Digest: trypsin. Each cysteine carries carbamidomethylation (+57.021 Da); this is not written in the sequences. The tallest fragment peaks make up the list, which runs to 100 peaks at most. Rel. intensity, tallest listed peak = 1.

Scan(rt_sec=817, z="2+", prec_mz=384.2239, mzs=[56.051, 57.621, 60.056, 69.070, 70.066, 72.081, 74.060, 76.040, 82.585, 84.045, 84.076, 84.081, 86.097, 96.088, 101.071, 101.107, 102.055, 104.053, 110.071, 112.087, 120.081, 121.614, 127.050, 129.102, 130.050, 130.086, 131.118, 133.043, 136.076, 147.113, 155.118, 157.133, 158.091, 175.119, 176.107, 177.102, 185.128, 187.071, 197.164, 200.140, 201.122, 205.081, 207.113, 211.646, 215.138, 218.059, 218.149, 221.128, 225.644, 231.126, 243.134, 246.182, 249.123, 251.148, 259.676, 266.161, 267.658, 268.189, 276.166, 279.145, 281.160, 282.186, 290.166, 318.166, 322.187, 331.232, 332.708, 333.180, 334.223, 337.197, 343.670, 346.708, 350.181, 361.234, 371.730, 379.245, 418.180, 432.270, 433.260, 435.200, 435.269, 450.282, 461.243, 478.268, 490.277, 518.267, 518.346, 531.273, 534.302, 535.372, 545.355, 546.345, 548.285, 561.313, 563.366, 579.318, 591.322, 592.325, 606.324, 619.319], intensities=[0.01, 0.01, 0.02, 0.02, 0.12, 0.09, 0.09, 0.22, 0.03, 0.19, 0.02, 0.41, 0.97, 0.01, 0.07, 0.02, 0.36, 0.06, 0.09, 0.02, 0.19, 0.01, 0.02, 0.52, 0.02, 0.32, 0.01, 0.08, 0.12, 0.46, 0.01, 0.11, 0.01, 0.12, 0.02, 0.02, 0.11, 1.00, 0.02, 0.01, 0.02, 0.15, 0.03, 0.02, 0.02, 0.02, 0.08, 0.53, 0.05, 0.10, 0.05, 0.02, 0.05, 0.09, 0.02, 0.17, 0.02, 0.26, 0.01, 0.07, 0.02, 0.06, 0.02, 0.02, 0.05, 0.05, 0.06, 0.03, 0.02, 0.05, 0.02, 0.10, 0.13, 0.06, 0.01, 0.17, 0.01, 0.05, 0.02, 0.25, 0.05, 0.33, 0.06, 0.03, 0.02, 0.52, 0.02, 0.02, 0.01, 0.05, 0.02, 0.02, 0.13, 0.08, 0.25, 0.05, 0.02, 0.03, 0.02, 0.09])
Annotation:
  76.040 y1
  205.081 y2
  318.166 y3
  266.161 b2
  379.245 b3
  450.282 b4
  225.644 b4++
  563.366 b5
  282.186 b5++
  346.708 b6++
  187.071 y2-H2O
  361.234 b3-H2O
  432.270 b4-H2O
  433.260 b4-NH3
  545.355 b5-H2O
  546.345 b5-NH3
  101.107 a1
  535.372 a5
  322.187 HIA internal
  435.269 HIAI internal
  84.045 Imm-E-H2O
  84.081 Imm-K-NH3
  86.097 Imm-L/I
  102.055 Imm-E
  110.071 Imm-H
Peptide matches:
1. KHIAIEG (0.90)
PTMs: none
Calculated monoisotopic mass: 766.4337 Da
Precursor mass error: -0.6 ppm
Matched intensity: 45%
Bonds covered: 5 of 6
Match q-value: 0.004
Specificity: one end was not made by the enzyme